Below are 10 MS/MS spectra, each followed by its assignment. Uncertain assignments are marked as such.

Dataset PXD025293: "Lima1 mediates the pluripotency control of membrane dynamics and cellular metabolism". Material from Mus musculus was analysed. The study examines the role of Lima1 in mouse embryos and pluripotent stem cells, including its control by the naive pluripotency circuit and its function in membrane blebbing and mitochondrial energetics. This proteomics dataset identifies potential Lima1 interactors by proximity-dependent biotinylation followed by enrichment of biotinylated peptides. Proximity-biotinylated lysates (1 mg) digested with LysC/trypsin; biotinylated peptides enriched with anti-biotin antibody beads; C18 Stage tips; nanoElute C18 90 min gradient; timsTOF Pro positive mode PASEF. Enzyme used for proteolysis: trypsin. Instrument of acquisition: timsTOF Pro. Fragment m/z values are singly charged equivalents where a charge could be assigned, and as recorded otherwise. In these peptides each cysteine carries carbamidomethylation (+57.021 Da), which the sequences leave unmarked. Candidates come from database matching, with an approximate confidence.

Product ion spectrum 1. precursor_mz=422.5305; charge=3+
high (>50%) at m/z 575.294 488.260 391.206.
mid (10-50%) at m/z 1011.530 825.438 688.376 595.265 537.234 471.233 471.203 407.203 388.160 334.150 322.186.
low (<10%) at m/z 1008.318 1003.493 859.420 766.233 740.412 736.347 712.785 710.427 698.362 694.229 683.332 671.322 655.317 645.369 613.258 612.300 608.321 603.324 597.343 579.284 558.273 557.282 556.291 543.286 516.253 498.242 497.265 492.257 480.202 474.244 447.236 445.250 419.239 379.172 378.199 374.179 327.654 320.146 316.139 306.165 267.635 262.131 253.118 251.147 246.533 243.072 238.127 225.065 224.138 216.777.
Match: unknown

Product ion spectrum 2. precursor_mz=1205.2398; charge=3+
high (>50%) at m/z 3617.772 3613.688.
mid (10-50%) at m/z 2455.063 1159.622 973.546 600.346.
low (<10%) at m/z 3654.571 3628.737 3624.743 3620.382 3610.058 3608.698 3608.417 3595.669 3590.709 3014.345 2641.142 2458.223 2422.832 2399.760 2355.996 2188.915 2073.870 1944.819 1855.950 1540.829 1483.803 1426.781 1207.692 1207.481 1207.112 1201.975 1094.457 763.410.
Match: TSEYHDIM(+15.99)YPAWTFWEGGPAVWPLYPTGLGR
Confidence: high
Peak labels:
600.346  y6
763.410  y7
973.546  y9
1094.457  b18^2
1159.622  y10
1426.781  y13
1483.803  y14
1540.829  y15
1855.950  y17
1944.819  b15
2073.870  b16
2355.996  b20
2455.063  b21
2458.223  y22
2641.142  b22
3014.345  b25
3613.688  p

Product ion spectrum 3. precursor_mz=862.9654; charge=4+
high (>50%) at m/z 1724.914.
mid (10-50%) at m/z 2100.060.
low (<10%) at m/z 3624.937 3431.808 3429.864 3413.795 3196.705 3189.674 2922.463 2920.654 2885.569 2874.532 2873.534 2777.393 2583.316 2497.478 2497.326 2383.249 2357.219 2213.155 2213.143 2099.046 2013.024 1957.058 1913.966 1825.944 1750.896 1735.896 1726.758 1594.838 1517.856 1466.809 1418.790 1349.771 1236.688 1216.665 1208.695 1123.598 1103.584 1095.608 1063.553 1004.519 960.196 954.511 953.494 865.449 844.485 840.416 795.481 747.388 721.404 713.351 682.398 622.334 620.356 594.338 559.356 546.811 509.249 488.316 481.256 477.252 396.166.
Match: FLWQHQLLGLLSVYTRPSCGPEALGHLLSR
Confidence: very high
Peak labels:
477.252  b7^2
488.316  y4
546.811  y10^2
682.398  y6
795.481  y7
840.416  b6
953.494  b7
1063.553  y28^3
1095.608  a9
1123.598  b9
1208.695  a10
1236.688  b10
1349.771  b11
1418.790  b12-18
1517.856  b13-18
1594.838  y28^2
1724.914  p^2
1750.896  y16
1913.966  y17
2013.024  y18
2100.060  y19
2213.155  y20
2357.219  b20
2383.249  y22
2583.316  b22
2874.532  y26

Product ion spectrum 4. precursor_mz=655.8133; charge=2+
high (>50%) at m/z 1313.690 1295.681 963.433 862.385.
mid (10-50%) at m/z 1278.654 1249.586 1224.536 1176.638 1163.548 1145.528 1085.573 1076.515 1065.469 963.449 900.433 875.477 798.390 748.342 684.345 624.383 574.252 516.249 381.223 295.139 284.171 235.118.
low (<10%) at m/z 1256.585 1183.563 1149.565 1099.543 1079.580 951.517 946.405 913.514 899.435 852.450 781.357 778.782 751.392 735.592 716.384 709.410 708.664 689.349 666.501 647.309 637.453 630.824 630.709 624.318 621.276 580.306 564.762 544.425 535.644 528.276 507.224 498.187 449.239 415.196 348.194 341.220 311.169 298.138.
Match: unknown

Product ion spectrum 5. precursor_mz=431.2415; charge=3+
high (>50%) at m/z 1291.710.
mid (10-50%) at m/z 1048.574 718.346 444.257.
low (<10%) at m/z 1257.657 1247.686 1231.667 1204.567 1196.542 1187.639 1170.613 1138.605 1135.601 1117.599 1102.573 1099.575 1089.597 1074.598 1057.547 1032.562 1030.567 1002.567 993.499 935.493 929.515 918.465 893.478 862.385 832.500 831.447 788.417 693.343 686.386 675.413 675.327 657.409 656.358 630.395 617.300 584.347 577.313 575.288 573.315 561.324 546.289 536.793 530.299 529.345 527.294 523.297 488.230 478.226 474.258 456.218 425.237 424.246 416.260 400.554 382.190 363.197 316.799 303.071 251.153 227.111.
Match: no reliable match

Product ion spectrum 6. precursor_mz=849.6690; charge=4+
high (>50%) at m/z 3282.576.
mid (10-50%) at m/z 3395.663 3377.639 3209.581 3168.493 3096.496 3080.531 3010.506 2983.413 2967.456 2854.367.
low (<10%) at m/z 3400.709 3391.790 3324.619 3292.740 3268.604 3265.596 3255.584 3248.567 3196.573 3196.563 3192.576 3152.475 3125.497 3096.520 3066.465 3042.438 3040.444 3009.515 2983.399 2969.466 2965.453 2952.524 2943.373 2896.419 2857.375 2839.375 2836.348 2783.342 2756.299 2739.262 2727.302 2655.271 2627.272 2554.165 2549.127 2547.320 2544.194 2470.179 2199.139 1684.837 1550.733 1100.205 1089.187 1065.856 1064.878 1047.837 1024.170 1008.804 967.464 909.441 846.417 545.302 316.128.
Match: no peptide assigned

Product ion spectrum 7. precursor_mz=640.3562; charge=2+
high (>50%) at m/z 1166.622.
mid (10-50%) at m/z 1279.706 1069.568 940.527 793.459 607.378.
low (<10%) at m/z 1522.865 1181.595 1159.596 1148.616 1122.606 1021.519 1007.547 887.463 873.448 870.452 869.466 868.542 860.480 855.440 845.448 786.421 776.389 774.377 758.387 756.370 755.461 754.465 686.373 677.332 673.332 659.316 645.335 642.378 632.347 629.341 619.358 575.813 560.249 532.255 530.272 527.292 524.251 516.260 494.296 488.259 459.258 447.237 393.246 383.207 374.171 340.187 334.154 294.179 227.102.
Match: no confident match

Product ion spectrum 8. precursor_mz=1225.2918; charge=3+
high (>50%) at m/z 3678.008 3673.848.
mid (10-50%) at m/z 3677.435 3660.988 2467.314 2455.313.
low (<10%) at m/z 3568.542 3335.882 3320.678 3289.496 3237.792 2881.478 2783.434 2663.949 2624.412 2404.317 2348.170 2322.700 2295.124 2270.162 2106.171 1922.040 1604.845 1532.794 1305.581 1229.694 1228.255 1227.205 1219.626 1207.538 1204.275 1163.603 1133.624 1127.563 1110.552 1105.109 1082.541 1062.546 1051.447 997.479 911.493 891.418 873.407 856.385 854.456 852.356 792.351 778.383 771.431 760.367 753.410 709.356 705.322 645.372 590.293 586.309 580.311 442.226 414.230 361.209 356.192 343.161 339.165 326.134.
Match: NAGISFDSVCGVPYTALPLATVICSANHIPM(+15.99)LIR
Confidence: high
Peak labels:
339.165  b4-17
356.192  b4
590.293  b6
645.372  y5
705.322  b7
792.351  b8
873.407  b9-18
891.418  b9
1051.447  b10
1207.538  b12
1922.040  y17
2467.314  y22
2783.434  y25
3673.848  p

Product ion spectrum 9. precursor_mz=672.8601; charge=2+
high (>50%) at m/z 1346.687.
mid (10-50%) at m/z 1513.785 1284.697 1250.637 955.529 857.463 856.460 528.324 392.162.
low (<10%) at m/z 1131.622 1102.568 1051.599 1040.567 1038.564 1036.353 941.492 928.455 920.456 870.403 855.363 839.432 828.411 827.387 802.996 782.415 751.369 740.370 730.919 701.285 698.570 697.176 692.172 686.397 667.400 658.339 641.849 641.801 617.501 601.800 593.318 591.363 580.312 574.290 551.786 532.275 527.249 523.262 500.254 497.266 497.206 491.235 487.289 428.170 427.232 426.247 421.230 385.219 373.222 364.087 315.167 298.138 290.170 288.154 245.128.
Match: no peptide assigned

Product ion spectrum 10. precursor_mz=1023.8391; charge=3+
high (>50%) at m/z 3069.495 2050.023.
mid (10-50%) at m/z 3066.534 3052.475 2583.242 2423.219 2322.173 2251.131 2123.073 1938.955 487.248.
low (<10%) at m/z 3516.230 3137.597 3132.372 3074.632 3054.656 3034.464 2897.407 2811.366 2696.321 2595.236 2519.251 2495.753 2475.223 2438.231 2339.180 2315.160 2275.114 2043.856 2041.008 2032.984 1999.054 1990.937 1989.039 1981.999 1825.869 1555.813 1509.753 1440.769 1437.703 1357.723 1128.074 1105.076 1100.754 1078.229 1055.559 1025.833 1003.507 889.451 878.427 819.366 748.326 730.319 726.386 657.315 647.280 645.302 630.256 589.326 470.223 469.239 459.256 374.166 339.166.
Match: ATSNICTAQALLANMAAM(+15.99)FAIYHGSQGLK
Confidence: high
Peak labels:
374.166  b4
459.256  a5
469.239  b5-18
470.223  b5-17
487.248  b5
589.326  y6
630.256  b6-17
647.280  b6
726.386  y7
730.319  b7-18
748.326  b7
819.366  b8
889.451  y8
1055.559  y10-18
1509.753  y14
1825.869  y17
1938.955  y18
2123.073  y20
2251.131  y21
2322.173  y22
2423.219  y23
2519.251  y24-64
2583.242  y24
2696.321  y25
2897.407  y27
3069.495  p